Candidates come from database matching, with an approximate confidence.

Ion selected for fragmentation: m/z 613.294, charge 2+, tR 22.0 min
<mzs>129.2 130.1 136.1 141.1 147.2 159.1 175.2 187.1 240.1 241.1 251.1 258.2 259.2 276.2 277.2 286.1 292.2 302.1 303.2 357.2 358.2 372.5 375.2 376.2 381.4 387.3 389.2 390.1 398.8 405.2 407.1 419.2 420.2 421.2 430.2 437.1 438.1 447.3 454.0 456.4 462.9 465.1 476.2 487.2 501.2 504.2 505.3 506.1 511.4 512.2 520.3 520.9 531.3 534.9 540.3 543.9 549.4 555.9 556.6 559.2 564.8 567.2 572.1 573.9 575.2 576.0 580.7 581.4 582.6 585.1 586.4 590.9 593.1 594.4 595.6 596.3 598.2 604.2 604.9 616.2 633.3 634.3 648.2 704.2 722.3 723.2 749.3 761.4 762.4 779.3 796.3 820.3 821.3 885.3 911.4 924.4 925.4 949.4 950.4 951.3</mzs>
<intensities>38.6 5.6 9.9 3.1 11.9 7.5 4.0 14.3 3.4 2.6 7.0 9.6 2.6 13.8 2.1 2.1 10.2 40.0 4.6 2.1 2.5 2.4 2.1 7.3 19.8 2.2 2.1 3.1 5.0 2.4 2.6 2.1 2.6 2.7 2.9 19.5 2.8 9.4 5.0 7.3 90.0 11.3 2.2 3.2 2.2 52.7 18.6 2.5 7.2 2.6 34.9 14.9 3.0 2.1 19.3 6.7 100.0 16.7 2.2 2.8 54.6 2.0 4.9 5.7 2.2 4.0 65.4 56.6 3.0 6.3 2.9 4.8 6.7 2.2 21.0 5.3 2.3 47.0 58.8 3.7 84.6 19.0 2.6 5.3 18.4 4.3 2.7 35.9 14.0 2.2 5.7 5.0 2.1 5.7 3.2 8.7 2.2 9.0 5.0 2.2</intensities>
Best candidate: GEDYKEGGSRK [almost certain]
Share of listed intensity explained: 51%; Bonds covered: 8 of 10; Order taken from the database: G1-E2, G8-S9
Peak assignments:
147.2	y1
303.2	y2
447.3	y4
504.2	y5
633.3	y6
761.4	y7
381.4	y7^2+
924.4	y8
462.9	y8^2+
520.3	y9^2+
187.1	b2
302.1	b3
465.1	b4
593.1	b5
722.3	b6
779.3	b7
540.3	b10^2+
129.2	y1-H2O
286.1	y2-NH3
430.2	y4-NH3
487.2	y5-NH3
575.2	b5-H2O
704.2	b6-H2O
159.1	a2
437.1	a4
604.2	parent-H2O^2+
136.1	immonium Y
505.3	y5 isotope
634.3	y6 isotope
723.2	b6 isotope
762.4	y7 isotope
925.4	y8 isotope

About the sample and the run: Digestion was done with trypsin. Which fragmentation method? HCD. Expect fragment mass errors of up to 0.5 m/z.